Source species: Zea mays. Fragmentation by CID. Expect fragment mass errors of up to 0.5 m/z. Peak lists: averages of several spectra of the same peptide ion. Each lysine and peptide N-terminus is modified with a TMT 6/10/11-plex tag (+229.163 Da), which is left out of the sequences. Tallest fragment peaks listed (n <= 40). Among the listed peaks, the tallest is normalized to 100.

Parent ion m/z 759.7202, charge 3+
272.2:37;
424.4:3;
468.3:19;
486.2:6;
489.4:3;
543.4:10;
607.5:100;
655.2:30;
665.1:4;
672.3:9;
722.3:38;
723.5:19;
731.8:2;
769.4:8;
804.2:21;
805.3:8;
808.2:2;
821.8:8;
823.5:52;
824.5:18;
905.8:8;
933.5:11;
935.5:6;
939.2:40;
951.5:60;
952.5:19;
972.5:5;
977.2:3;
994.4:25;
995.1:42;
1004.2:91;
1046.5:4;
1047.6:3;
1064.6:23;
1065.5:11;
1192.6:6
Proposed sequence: HTPGTFTNQLQTSFSEPR
Conf.: firm
Modified residues: only the fixed ones | Chemical formula: C97[13C]4H154N27[15N]O32 | Monoisotopic mass: 2276.1388 Da | Cleavages seen: 10 of 17
Interpreted peaks: 272.2 (y2 +PR); 722.3 (y6); 823.5 (y7 +T); 951.5 (y8 +Q); 1064.6 (y9 +L); 1192.6 (y10 +Q); 905.8 (y16++); 468.3 (b2 +HT); 486.2 (b7++); 543.4 (b8++ +N); 607.5 (b9++ +Q); 821.8 (b13++); 939.2 (b15++ +FS); 933.5 (y8-H2O); 1046.5 (y9-H2O); 655.2 (b10-H2O++ or b10-NH3++); 824.5 (y7 M+1); 952.5 (y8 M+1); 1047.6 (y9-H2O M+1); 1065.5 (y9 M+1)